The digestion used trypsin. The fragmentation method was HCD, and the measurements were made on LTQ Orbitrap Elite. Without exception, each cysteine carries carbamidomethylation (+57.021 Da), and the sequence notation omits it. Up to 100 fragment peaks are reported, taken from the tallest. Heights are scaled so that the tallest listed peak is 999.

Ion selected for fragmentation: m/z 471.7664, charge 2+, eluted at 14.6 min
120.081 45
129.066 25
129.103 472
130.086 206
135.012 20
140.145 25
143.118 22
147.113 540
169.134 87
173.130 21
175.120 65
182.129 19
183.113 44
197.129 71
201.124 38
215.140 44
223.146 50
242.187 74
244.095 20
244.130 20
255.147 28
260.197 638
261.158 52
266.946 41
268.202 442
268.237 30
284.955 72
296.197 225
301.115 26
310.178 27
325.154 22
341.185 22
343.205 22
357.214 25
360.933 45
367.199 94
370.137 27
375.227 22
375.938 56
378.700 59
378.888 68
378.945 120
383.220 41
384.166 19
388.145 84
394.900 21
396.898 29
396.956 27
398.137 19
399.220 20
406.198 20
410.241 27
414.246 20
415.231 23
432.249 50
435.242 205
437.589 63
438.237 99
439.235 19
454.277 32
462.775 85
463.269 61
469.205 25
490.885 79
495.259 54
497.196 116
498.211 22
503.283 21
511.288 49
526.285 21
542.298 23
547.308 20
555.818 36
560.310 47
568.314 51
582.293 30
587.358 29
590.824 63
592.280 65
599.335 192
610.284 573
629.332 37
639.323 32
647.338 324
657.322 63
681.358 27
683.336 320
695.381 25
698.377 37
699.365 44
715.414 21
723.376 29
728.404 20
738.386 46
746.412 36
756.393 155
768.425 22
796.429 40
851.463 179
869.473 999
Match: VPVSNADIK
Estimated confidence: weak
Other possibilities: VPSVNADIK - very weak
These differ by one swap of neighbours.
Explained peaks, taking the likeliest candidate:
ion	m/z
y1-H2O+	129.103
y1-NH3+	130.086
y1+	147.113
a2+	169.134
b2+	197.129
y2-H2O+	242.187
y2+	260.197
a3+	268.202
b3+	296.197
int NAD	301.115
y3-H2O+	357.214
y3+	375.227
y5-H2O+	542.298
y5+	560.310
b6+	568.314
y6-H2O+	629.332
y6+	647.338
b7+	683.336
y7-H2O+	728.404
y7+	746.412
a8+	768.425
b8+	796.429